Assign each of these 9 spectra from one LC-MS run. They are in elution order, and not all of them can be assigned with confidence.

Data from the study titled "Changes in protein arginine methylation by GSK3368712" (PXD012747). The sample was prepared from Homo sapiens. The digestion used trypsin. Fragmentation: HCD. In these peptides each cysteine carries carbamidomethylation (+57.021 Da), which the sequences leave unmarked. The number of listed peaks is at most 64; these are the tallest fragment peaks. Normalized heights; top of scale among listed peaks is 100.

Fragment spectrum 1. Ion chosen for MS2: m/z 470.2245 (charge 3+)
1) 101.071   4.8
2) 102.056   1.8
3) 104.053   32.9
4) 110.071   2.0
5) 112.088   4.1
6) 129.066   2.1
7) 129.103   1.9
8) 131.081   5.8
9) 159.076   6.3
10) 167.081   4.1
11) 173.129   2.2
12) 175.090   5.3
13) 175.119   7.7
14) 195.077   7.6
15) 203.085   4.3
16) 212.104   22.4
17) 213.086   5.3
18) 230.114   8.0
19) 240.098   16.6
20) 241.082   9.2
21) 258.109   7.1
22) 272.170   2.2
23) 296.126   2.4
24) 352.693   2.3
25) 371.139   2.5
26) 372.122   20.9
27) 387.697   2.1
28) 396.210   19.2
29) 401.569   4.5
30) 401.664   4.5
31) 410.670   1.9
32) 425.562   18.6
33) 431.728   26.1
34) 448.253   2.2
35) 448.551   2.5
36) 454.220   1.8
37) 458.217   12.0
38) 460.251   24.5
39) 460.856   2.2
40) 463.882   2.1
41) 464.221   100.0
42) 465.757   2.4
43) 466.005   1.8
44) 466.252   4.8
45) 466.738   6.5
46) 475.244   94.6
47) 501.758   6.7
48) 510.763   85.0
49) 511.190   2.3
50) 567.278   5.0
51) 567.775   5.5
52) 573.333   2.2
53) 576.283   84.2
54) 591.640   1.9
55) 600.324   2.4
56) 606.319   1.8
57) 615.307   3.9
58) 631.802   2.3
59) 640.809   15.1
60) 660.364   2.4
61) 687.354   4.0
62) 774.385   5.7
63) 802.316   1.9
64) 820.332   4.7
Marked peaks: y(1) (175.119) | y(6)²⁺ (352.693) | y(7)²⁺ (396.210) | y(8)²⁺ (431.728) | y(9)²⁺ (475.244) | y(10)²⁺ (510.763) | y(11)²⁺ (576.283) | y(12)²⁺ (640.809) | b(2) (258.109) | y(5)-NH3 (600.324) | y(6)-NH3 (687.354) | y(7)-NH3 (774.385) | y(7)-NH3²⁺ (387.697) | y(10)-H2O²⁺ (501.758) | y(11)-H2O²⁺ (567.278) | y(11)-NH3²⁺ (567.775) | y(12)-H2O²⁺ (631.802) | b(2)-H2O (240.098) | b(2)-NH3 (241.082) | b(3)-H2O (371.139) | b(3)-NH3 (372.122) | a(1) (101.071) | a(2) (230.114) | p-H2O³⁺ (464.221) | internal-AS-CO (131.081) | internal-AS (159.076) | internal-MA-CO (175.090) | internal-MA (203.085) | imm E (102.056) | imm M (104.053) | imm R-NH3 (112.088)
Putative peptide: QEMASASSSQR(me)GR 98%
Formula: C53H93N21O22S | Precursor error: -0.6 ppm

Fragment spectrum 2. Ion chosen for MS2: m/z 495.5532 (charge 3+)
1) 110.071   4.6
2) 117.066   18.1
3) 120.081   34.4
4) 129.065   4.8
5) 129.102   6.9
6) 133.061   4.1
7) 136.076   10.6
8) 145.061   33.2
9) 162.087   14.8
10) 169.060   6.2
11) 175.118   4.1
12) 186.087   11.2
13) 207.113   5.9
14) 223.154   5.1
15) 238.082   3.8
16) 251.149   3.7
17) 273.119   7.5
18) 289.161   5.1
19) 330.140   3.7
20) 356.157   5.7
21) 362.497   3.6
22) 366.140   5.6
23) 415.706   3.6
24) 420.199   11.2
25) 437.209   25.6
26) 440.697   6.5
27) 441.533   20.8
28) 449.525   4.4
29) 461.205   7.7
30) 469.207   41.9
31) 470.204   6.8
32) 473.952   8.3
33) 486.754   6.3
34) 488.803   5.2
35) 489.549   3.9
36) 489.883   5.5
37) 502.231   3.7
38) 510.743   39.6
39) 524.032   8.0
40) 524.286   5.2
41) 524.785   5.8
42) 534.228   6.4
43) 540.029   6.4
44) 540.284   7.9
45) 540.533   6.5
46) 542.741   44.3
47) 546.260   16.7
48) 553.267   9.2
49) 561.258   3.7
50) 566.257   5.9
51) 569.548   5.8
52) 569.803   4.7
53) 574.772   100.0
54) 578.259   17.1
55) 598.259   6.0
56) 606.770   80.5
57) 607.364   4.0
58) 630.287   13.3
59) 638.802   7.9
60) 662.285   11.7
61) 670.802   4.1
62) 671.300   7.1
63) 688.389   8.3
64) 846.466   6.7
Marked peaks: y(1) (175.118) | y(3) (289.161) | y(7)²⁺ (440.697) | y(8)²⁺ (469.207) | y(9)²⁺ (542.741) | y(10)²⁺ (578.259) | y(11)²⁺ (606.770) | y(12)²⁺ (670.802) | b(2) (145.061) | b(3) (273.119) | b(4) (330.140) | y(8)-CH4SO²⁺ (437.209) | y(9)-CH4SO²⁺ (510.743) | y(9)-NH3²⁺ (534.228) | y(10)-CH4SO²⁺ (546.260) | y(11)-CH4SO²⁺ (574.772) | y(11)-NH3²⁺ (598.259) | y(12)-CH4SO²⁺ (638.802) | y(12)-NH3²⁺ (662.285) | a(2) (117.066) | p-H2O³⁺ (489.549) | p-NH3³⁺ (489.883) | internal-GA (129.065) | internal-GQ (186.087) | imm F (120.081)
Putative peptide: SGQGAFGNM(ox)CR(me)GGR 99%
Formula: C57H93N23O20S2 | Precursor error: -2.1 ppm | Source protein: Large ribosomal subunit protein uL4 (RPL4, P36578)

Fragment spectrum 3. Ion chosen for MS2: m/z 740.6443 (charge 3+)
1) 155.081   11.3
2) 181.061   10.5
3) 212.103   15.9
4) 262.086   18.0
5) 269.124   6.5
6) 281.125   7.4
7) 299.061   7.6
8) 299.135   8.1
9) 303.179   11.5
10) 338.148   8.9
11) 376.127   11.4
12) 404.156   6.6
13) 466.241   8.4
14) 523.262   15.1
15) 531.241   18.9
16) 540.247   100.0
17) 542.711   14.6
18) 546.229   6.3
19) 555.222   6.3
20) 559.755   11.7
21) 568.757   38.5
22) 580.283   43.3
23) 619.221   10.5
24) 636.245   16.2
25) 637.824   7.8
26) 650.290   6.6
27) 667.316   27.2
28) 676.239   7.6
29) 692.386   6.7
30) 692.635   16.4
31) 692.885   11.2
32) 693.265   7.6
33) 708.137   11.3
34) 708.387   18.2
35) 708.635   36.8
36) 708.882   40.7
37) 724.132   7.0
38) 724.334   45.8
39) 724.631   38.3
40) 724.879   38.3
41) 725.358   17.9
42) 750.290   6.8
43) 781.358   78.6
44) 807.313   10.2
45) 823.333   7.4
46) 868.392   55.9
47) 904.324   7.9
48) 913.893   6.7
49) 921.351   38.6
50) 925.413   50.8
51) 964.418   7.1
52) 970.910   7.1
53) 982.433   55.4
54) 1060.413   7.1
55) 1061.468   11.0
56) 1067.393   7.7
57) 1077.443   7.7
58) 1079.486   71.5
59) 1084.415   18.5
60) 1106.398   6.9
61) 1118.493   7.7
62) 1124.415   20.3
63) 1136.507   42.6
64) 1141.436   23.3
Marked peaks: y(3) (303.179) | y(4) (466.241) | y(5) (523.262) | y(6) (580.283) | y(7) (667.316) | y(8) (724.334) | y(9) (781.358) | y(10) (868.392) | y(11) (925.413) | y(12) (982.433) | y(13) (1079.486) | y(13)²⁺ (540.247) | y(14) (1136.507) | y(14)²⁺ (568.757) | y(15)²⁺ (650.290) | b(2) (262.086) | b(4) (376.127) | b(6) (636.245) | b(7) (693.265) | b(8) (750.290) | b(9) (807.313) | b(10) (921.351) | b(11) (1084.415) | b(12) (1141.436) | y(12)-H2O (964.418) | y(13)-H2O (1061.468) | y(13)-H2O²⁺ (531.241) | y(14)-H2O (1118.493) | y(14)-H2O²⁺ (559.755) | y(21)-H2O²⁺ (913.893) | y(23)-H2O²⁺ (970.910) | b(6)-NH3 (619.221) | b(7)-NH3 (676.239) | b(10)-NH3 (904.324) | b(11)-NH3 (1067.393) | b(12)-CH4SO (1077.443) | b(12)-NH3 (1124.415) | internal-GP (155.081) | internal-GGP (212.103) | internal-GPGG (269.124) | internal-PGGS (299.135) | internal-PYGGGN (546.229)
Putative peptide: NM(ox)GGPYGGGNYGPGGSGGSGGYGGR(me) 99%
Formula: C91H130N30O34S | Precursor error: +1.1 ppm | Source protein: Heterogeneous nuclear ribonucleoproteins A2/B1 (HNRNPA2B1, P22626)

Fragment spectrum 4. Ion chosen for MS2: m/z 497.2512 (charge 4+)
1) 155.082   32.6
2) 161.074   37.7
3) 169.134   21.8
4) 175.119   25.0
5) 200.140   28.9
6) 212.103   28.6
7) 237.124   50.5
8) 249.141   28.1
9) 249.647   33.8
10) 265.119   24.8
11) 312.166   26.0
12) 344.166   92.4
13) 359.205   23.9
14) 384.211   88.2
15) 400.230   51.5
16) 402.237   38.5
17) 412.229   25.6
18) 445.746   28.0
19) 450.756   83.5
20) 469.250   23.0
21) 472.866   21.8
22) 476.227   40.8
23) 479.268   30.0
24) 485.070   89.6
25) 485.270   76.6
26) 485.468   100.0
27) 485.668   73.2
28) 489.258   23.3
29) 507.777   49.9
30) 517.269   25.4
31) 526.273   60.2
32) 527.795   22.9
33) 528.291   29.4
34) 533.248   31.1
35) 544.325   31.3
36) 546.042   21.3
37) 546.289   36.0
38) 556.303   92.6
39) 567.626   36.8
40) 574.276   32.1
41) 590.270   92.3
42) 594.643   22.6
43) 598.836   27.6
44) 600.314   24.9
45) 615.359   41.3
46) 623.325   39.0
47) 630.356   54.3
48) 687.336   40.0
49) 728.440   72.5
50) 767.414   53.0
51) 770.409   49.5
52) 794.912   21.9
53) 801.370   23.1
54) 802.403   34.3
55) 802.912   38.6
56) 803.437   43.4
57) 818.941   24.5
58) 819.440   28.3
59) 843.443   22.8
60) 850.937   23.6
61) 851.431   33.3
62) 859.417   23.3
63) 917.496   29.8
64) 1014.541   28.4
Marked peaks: y(1) (175.119) | y(4) (476.227) | y(5) (533.248) | y(6) (590.270) | y(7)²⁺ (344.166) | y(9) (801.370) | y(18)²⁺ (802.403) | y(19)²⁺ (850.937) | y(19)³⁺ (567.626) | y(4)-CH4SO (412.229) | y(5)-CH4SO (469.250) | y(6)-CH4SO (526.273) | y(7)-CH4SO (623.325) | y(7)-CH4SO²⁺ (312.166) | y(18)-CH4SO²⁺ (770.409) | y(19)-CH4SO²⁺ (818.941) | a(2) (161.074) | y(18)²⁺ isotope (802.912) | y(19)-CH4SO²⁺ isotope (819.440) | y(19)²⁺ isotope (851.431)
Putative peptide: GMPPPLR(me)GGPGGPGGPGGPM(ox)GR 90%
Formula: C84H136N28O24S2 | Precursor error: +1.7 ppm | Source protein: RNA-binding protein EWS (EWSR1, Q01844)

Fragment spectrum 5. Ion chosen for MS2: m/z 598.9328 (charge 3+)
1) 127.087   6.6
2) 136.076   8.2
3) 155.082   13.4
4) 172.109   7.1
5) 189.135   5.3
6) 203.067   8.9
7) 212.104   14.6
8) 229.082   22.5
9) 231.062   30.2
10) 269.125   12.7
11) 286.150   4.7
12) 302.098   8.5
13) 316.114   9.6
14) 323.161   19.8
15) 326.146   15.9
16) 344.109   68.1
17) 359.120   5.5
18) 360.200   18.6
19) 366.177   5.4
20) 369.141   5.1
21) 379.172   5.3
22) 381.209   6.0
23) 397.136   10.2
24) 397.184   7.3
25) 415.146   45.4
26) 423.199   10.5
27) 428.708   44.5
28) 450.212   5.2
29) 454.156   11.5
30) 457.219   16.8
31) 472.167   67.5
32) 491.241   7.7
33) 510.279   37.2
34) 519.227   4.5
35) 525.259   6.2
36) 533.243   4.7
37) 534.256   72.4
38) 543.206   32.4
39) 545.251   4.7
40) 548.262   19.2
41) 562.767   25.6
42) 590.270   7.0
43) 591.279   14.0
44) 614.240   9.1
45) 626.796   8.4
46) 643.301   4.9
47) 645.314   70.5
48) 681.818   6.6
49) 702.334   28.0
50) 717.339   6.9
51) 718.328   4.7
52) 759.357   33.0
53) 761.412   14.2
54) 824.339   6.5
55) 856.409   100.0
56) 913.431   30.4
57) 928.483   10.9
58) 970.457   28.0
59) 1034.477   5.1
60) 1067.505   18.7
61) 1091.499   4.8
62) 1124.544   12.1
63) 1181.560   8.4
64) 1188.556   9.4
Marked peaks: y(1) (189.135) | y(3) (360.200) | y(4) (491.241) | y(5) (548.262) | y(6) (645.314) | y(6)²⁺ (323.161) | y(7) (702.334) | y(8) (759.357) | y(9) (856.409) | y(9)²⁺ (428.708) | y(10) (913.431) | y(10)²⁺ (457.219) | y(11) (970.457) | y(12) (1067.505) | y(12)²⁺ (534.256) | y(13)²⁺ (562.767) | y(14)²⁺ (591.279) | y(15)²⁺ (626.796) | b(2) (229.082) | b(3) (344.109) | b(4) (415.146) | b(5) (472.167) | b(6) (543.206) | b(7) (614.240) | y(1)-NH3 (172.109) | y(2)-NH3 (286.150) | b(4)-H2O (397.136) | b(5)-H2O (454.156) | a(3) (316.114) | internal-GP-CO (127.087) | internal-GP (155.082) | internal-DD-CO (203.067) | internal-GGP (212.104) | internal-DD (231.062) | internal-GGPG (269.125) | internal-DDA (302.098) | internal-DDAG (359.120) | internal-PGGPG (366.177) | internal-PGGPGG (423.199)
Putative peptide: (ac)-ADDAGAAGGPGGPGGPGMGNR(me) 99%
Formula: C71H111N25O28S | Precursor error: +0.8 ppm | Source protein: Small ribosomal subunit protein uS5 (RPS2, P15880)

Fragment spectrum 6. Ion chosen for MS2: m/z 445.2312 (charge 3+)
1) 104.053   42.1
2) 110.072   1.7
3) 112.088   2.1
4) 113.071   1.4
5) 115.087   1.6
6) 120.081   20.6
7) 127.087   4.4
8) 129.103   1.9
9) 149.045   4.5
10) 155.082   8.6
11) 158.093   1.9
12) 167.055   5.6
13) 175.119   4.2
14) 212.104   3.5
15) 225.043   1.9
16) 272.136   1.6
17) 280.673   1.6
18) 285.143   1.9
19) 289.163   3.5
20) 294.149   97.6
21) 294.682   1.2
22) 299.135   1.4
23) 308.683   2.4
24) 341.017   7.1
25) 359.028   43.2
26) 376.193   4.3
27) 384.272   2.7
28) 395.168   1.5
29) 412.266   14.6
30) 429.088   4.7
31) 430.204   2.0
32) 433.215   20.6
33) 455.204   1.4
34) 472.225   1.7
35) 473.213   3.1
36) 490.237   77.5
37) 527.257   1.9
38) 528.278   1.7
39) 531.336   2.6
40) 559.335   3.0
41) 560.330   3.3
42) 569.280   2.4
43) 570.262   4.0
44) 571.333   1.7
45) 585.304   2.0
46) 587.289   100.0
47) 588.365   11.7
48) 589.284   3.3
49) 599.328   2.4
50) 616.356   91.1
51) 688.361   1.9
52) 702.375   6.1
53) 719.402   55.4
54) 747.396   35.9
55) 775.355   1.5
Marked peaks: y(1) (175.119) | y(3) (289.163) | y(4) (376.193) | y(5) (433.215) | y(6) (490.237) | y(7) (587.289) | y(7)²⁺ (294.149) | y(9) (775.355) | b(4) (412.266) | b(5) (559.335) | b(6) (616.356) | b(6)²⁺ (308.683) | b(7) (747.396) | y(1)-NH3 (158.093) | y(3)-NH3 (272.136) | y(6)-H2O (472.225) | y(6)-NH3 (473.213) | y(7)-H2O (569.280) | y(7)-NH3 (570.262) | y(7)-H2O²⁺ (285.143) | b(6)-NH3 (599.328) | a(4) (384.272) | a(5) (531.336) | a(6) (588.365) | a(7) (719.402) | internal-PG-CO (127.087) | internal-PG (155.082) | internal-PGG (212.104) | internal-PGGS (299.135) | imm M (104.053) | imm R-NH3 (112.088) | imm F (120.081)
Putative peptide: R(me)GALFGMPGGSGGR 99%
Formula: C56H92N20O16S | Precursor error: -0.2 ppm | Source protein: Ubiquitin carboxyl-terminal hydrolase 13 (USP13, Q92995)

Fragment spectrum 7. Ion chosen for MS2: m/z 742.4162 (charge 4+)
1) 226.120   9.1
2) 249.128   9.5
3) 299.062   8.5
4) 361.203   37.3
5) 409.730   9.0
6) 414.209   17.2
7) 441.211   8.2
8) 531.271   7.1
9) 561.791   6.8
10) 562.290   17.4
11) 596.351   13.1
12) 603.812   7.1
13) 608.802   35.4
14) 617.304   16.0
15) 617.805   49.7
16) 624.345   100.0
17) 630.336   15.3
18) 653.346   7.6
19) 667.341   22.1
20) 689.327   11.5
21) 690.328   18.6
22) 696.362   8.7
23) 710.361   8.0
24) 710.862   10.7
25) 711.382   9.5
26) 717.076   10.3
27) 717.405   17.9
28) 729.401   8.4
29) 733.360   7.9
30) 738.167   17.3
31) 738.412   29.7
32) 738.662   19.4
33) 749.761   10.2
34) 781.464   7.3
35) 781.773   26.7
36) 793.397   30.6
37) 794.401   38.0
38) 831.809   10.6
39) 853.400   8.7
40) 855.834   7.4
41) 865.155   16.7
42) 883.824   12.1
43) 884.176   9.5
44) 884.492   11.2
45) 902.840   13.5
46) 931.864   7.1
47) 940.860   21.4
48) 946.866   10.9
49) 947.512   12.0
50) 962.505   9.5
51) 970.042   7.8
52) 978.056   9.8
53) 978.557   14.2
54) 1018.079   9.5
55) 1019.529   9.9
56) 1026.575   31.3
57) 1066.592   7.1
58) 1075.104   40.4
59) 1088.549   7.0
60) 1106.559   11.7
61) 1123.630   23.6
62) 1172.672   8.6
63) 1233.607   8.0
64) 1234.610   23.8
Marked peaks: y(8) (781.464) | y(19)²⁺ (978.056) | y(20)²⁺ (1026.575) | y(21)²⁺ (1075.104) | y(21)³⁺ (717.076) | y(22)²⁺ (1123.630) | y(23)³⁺ (781.773) | b(3) (414.209) | b(5) (624.345) | b(6)²⁺ (361.203) | b(7)²⁺ (409.730) | b(20)³⁺ (729.401) | b(23)³⁺ (831.809) | b(25)³⁺ (883.824) | b(26)³⁺ (902.840) | b(27)³⁺ (940.860) | y(20)-NH3²⁺ (1018.079) | y(21)-NH3²⁺ (1066.592) | a(5) (596.351) | p-NH3⁴⁺ (738.167) | y(21)³⁺ isotope (717.405) | p-NH3⁴⁺ isotope (738.412) | p-NH3⁴⁺ 2nd isotope (738.662) | y(19)²⁺ isotope (978.557)
Putative peptide: RQEPLPPPPPPSR(me)GGNQLPRPPIVGGNK 45% / RQEPLPPPPPPSRGGNQLPR(me)PPIVGGNK 45%
Source protein: Actin nucleation-promoting factor WAS (WAS, P42768)

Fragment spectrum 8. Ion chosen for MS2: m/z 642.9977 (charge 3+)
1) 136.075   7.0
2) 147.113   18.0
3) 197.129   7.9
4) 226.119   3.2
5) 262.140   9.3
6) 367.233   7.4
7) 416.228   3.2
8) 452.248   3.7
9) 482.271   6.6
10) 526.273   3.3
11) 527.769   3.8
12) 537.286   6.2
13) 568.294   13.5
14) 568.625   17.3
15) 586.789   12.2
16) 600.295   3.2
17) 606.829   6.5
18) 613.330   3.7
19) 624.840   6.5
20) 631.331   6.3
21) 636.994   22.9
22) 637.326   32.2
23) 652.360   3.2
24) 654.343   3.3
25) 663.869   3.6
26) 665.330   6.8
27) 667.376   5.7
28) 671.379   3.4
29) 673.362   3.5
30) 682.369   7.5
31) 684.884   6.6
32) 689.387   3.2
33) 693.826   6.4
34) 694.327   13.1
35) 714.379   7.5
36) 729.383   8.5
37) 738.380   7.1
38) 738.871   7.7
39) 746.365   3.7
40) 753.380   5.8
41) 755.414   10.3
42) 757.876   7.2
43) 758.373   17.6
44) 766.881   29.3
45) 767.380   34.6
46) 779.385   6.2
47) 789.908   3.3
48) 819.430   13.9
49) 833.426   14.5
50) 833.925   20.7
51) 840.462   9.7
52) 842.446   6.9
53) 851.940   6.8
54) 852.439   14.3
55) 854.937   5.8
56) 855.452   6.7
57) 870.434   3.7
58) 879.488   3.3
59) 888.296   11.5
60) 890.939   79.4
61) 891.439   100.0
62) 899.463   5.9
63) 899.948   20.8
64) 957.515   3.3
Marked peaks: y(1) (147.113) | y(2) (262.140) | y(13)²⁺ (586.789) | y(15)²⁺ (738.380) | y(16)²⁺ (766.881) | y(18)²⁺ (851.940) | y(18)³⁺ (568.294) | b(5) (452.248) | b(7) (755.414) | b(17)²⁺ (789.908) | b(18)²⁺ (833.426) | b(19)²⁺ (890.939) | y(16)-H2O²⁺ (757.876) | y(16)-NH3²⁺ (758.373) | y(19)-H2O²⁺ (899.463) | y(19)-NH3²⁺ (899.948) | b(13)-NH3²⁺ (652.360) | a(2) (197.129) | p-H2O³⁺ (636.994) | p-NH3³⁺ (637.326) | internal-PGSGR(me)G (526.273) | y(18)³⁺ isotope (568.625) | y(16)²⁺ isotope (767.380) | b(18)²⁺ isotope (833.925) | b(19)²⁺ isotope (891.439)
Putative peptide: (pyro)-QIGLGFRPPGSGR(me)GSGGSDK 85%
Formula: C82H131N27O27 | Precursor error: +0.3 ppm | Source protein: RNA-binding protein FXR2 (FXR2, P51116)

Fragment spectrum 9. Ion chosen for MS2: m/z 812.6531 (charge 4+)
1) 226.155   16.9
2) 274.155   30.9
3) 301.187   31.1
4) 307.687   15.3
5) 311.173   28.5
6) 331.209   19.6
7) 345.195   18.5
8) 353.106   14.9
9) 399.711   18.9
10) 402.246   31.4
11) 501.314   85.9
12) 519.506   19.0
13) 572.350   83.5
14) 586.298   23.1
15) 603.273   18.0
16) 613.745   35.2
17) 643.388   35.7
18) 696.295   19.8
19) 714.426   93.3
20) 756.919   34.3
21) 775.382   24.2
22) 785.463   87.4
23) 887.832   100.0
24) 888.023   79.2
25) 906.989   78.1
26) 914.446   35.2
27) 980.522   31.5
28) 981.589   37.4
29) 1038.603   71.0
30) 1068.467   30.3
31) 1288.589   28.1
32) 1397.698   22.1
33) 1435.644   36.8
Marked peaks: y(3) (331.209) | y(4) (402.246) | y(5) (501.314) | y(6) (572.350) | y(7) (643.388) | y(8) (714.426) | y(9) (785.463) | y(11) (981.589) | y(12) (1038.603) | y(20)²⁺ (906.989) | y(21)²⁺ (980.522) | b(13) (1435.644) | internal-PAAA (311.173) | internal-PSYGYQ (696.295)
Putative peptide: GYPGFAPSYGYQFPGFPAAAYGPVAAAAVAAAR(me) 90%
Formula: C156H215N37O40 | Precursor error: -2.9 ppm | Source protein: RNA-binding protein Musashi homolog 2 (MSI2, Q96DH6)